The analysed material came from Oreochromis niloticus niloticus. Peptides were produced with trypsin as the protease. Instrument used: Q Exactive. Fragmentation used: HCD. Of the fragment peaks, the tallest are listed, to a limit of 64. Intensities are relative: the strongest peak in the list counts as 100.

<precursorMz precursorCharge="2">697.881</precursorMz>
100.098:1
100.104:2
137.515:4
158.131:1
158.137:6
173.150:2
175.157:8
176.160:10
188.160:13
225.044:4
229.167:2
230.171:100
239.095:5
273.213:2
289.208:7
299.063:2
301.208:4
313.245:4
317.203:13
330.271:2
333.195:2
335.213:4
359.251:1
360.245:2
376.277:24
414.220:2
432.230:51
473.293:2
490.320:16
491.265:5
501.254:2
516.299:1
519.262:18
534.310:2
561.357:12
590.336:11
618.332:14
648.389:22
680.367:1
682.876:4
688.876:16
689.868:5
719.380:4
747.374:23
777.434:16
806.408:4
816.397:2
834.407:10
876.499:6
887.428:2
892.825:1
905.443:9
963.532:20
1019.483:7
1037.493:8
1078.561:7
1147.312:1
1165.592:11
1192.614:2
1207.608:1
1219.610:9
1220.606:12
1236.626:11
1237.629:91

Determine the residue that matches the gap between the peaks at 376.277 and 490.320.
A gap of 114.043 fits asparagine (N), residue mass 114.043.

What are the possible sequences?
(+229.16)-SDSVESANK(+229.16) (99%)

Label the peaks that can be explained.
m/z 230.17: whole tag
m/z 289.21: a1
m/z 317.20: b1
m/z 359.25: y1-NH3
m/z 376.28: y1
m/z 414.22: b2-H2O
m/z 432.23: b2
m/z 473.29: y2-NH3
m/z 490.32: y2
m/z 491.27: a3
m/z 501.25: b3-H2O
m/z 519.26: b3
m/z 561.36: y3
m/z 590.34: a4
m/z 618.33: b4
m/z 648.39: y4
m/z 688.88: precursor-H2O++
m/z 719.38: a5
m/z 747.37: b5
m/z 777.43: y5
m/z 806.41: a6
m/z 816.40: b6-H2O
m/z 834.41: b6
m/z 876.50: y6
m/z 887.43: b7-H2O
m/z 905.44: b7
m/z 963.53: y7
m/z 1019.48: b8
m/z 1078.56: y8